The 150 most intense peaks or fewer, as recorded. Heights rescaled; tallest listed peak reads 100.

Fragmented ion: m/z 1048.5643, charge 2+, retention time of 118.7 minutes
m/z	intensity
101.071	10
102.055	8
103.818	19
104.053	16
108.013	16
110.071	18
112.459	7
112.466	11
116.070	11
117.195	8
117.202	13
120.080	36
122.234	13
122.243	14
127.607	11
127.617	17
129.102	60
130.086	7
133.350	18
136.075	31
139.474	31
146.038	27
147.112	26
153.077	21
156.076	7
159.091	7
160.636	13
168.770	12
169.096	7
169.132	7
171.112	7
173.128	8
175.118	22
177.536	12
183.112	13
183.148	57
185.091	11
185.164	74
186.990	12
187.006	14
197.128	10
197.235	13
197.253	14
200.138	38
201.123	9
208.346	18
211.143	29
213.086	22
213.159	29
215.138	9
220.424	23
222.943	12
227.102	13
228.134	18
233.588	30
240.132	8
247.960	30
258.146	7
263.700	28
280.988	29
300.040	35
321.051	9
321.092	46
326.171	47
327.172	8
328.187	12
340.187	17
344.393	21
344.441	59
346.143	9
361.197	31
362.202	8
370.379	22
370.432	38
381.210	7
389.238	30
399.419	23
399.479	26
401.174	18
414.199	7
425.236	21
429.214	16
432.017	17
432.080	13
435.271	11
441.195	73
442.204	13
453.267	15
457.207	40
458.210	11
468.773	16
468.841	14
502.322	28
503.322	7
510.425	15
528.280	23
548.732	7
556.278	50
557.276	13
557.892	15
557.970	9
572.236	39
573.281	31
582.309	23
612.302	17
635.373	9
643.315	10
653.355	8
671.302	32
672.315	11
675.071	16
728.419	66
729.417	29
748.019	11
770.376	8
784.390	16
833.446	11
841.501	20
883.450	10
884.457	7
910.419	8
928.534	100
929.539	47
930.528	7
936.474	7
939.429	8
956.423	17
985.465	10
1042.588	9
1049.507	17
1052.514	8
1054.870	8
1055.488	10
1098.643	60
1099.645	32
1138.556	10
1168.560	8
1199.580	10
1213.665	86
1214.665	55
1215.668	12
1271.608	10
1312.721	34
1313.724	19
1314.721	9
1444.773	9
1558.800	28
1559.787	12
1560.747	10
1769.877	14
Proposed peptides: {"VIDPLDMVDGISLPELLEK": "99%"}
Chemical formula: C94H158N20O31S; Calculated mass: 2095.1123 Da; Error: +0.9 ppm; Explained intensity: 42%; Cleavages seen: 14 of 18; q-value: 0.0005; Protein: Valine--tRNA ligase (valS, Q8XCB3)
Labelled peaks:
- Imm-E, 102.055
- Imm-M, 104.053
- y1-H2O, 129.102
- y1-NH3, 130.086
- y1, 147.112
- a2, 185.164
- b2, 213.159
- y2-H2O, 258.146
- internal IDP, 326.171
- internal IDP iso1, 327.172
- b3, 328.187
- internal LPE, 340.187
- internal DMV, 346.143
- y3, 389.238
- b4, 425.236
- internal DPLD, 441.195
- internal LPEL, 453.267
- internal PLDM, 457.207
- internal PLDM iso1, 458.210
- y4, 502.322
- y4 iso1, 503.322
- internal PLDMV, 556.278
- internal PLDMV iso1, 557.276
- internal PELLE, 582.309
- b6, 653.355
- internal PLDMVD, 671.302
- y6, 728.419
- y6 iso1, 729.417
- b7, 784.390
- y7, 841.501
- b8, 883.450
- b8 iso1, 884.457
- y8, 928.534
- y8 iso1, 929.539
- y10, 1098.643
- y10 iso1, 1099.645
- y11, 1213.665
- y11 iso1, 1214.665
- y11 iso2, 1215.668
- y12, 1312.721
- y12 iso1, 1313.724
- y12 iso2, 1314.721
- y14, 1558.800

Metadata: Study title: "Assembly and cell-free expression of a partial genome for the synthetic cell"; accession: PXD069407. The sample: material: cell-free expression reaction (PURE system); time: 16 h at 37 °C; extract: tryptic digest. The peptides come from proteins digested with trypsin. For these measurements the instrument was Q Exactive.